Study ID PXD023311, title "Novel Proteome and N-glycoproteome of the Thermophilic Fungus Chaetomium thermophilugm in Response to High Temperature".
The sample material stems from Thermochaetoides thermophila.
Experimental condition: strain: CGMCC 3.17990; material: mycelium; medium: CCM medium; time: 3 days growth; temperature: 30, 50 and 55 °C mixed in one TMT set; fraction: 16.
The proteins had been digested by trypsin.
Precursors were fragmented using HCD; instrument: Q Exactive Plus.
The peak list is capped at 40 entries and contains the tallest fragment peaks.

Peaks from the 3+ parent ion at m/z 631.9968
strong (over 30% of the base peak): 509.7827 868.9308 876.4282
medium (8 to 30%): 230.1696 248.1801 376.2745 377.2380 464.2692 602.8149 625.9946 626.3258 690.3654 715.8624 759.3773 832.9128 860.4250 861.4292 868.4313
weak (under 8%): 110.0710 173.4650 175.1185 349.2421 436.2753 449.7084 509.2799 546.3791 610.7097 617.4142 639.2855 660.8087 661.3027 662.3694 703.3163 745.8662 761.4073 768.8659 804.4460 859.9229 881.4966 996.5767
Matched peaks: nothing assigned
Top hit: none found